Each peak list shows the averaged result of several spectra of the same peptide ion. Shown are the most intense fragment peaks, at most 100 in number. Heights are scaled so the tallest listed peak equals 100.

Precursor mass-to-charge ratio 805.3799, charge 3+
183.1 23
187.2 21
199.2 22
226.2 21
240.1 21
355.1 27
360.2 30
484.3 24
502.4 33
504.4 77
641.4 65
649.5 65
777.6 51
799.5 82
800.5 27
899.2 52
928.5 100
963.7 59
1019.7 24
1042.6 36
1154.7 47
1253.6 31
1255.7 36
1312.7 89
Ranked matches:
  DIMEEQDQLGTLLESAHGANSR 99%
PTMs: none | Formula: C98H160N30O39S | Matched intensity: 67% | Cleavages seen: 11 of 21 | Order not fixed by the main ion series: D1-M3, Q6-D7, Q8-L9, S15-A16, G18-R22
Peak labels: 504.4 is y5+; 641.4 is y6+; 799.5 is y8+; 928.5 is y9+; 1154.7 is y11+; 1255.7 is y12+; 1312.7 is y13+; 777.6 is y15++; 899.2 is y17++; 963.7 is y18++; 360.2 is b3+; 800.5 is y8+ isotope

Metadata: Sampled organism(s): Zea mays. MS/MS fragmentation: HCD. Fragment m/z values are accurate only to about 0.5.